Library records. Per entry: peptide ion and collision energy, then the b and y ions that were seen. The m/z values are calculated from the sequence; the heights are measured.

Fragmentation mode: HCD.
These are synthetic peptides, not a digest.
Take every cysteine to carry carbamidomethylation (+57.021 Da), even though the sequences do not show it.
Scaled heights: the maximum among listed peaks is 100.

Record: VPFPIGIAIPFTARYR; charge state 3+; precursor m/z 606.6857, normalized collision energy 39
175.119	16% y1,
197.128	47% b2,
333.688	1% y5²⁺,
338.182	3% y2,
344.197	7% b3,
441.250	3% b4,
455.748	39% y7²⁺,
494.283	2% y3,
512.290	12% y8²⁺,
547.809	23% y9²⁺,
604.351	8% y10²⁺,
632.862	100% y11²⁺,
666.368	3% y5,
689.404	40% y12²⁺,
737.930	99% y13²⁺,
811.464	20% y14²⁺,
813.437	3% y6,
859.991	4% y15²⁺,
910.489	67% y7,
1023.573	7% y8,
1094.611	13% y9,
1207.695	1% y10,
1264.716	7% y11

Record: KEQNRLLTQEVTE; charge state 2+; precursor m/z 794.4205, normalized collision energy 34
148.060	18% y1,
249.108	52% y2,
258.145	3% b2,
348.177	3% y3,
385.219	2% b6²⁺,
386.203	2% b3,
441.761	6% b7²⁺,
477.219	1% y4,
492.285	11% b8²⁺,
556.315	32% b9²⁺,
620.836	100% b10²⁺,
670.370	28% b11²⁺,
720.894	9% b12²⁺,
769.432	8% b6,
882.516	20% b7,
983.563	12% b8,
1111.622	8% b9,
1202.638	4% y10,
1240.664	22% b10,
1330.696	3% y11,
1339.733	5% b11,
1459.739	3% y12

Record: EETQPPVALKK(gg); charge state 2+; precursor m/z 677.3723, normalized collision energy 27
259.092	9% b2,
261.156	4% y1,
360.140	4% b3,
385.250	2% y6²⁺,
389.251	6% y2,
433.777	24% y7²⁺,
488.199	5% b4,
502.335	3% y3,
573.372	7% y4,
585.251	1% b5,
769.493	14% y6,
866.546	100% y7,
994.604	1% y8,
1095.652	3% y9

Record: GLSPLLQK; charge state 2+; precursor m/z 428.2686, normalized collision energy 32
147.113	18% y1,
171.113	69% b2,
258.145	45% b3,
275.171	36% y2,
299.700	73% y5²⁺,
343.216	16% y6²⁺,
388.255	55% y3,
501.340	37% y4,
581.366	5% b6,
598.392	100% y5,
685.424	93% y6

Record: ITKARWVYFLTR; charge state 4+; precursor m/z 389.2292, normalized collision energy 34
175.119	28% y1,
215.139	36% b2,
276.167	53% y2,
378.729	2% b6²⁺,
389.251	100% y3,
414.271	18% b4,
428.264	3% b7²⁺,
509.795	2% b8²⁺,
536.319	13% y4,
570.372	2% b5,
606.338	2% y9²⁺,
756.452	2% b6,
855.520	4% b7,
1018.583	3% b8

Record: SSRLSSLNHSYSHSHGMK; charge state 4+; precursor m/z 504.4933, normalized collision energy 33
147.113	57% y1,
175.071	3% b2,
236.620	16% y4²⁺,
278.153	7% y2,
280.136	15% y5²⁺,
331.172	13% b3,
335.175	48% y3,
348.666	4% y6²⁺,
390.842	24% y10³⁺,
392.182	7% y7²⁺,
428.856	4% y11³⁺,
444.257	4% b4,
472.234	40% y4,
473.714	13% y8²⁺,
486.236	6% b13³⁺,
491.757	34% b9²⁺,
517.230	39% y9²⁺,
531.289	15% b5,
535.273	31% b10²⁺,
559.266	57% y5,
560.933	16% b15³⁺,
562.267	6% y15³⁺,
579.940	70% b16³⁺,
585.759	42% y10²⁺,
616.805	6% b11²⁺,
618.321	78% b6,
623.620	19% b17³⁺,
660.321	37% b12²⁺,
696.325	13% y6,
699.323	24% y12²⁺,
728.850	15% b13²⁺,
731.405	48% b7,
772.366	13% b14²⁺,
783.357	24% y7,
845.448	100% b8,
946.420	6% y8,
1033.452	21% y9

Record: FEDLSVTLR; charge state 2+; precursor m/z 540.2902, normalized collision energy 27
175.119	4% y1,
277.118	26% b2,
288.203	2% y2,
389.251	9% y3,
392.145	27% b3,
488.319	11% y4,
505.229	1% b4,
575.351	43% y5,
592.261	2% b5,
688.435	20% y6,
803.462	100% y7,
932.505	24% y8

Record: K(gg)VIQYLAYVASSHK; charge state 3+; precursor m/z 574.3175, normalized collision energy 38
147.113	12% y1,
284.172	44% y2,
292.182	5% b4²⁺,
314.674	5% y6²⁺,
342.214	14% b2,
371.204	25% y3,
396.206	7% y7²⁺,
430.255	4% b6²⁺,
455.298	17% b3,
458.236	41% y4,
529.273	100% y5,
583.356	53% b4,
628.341	71% y6,
746.420	83% b5,
791.405	64% y7,
859.504	16% b6,
862.442	60% y8,
930.541	31% b7,
975.526	8% y9,
1093.604	7% b8,
1138.589	5% y10

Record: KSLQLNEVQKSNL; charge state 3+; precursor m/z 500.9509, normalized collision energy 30
132.102	21% y1,
229.142	11% b4²⁺,
246.145	20% y2,
329.218	14% b3,
344.703	8% y6²⁺,
407.227	26% b7²⁺,
457.277	46% b4,
461.272	40% y4,
570.361	45% b5,
589.330	100% y5,
628.354	12% b11²⁺,
684.404	31% b6,
685.375	30% b12²⁺,
686.875	10% y12²⁺,
688.399	34% y6,
813.446	77% b7,
817.441	15% y7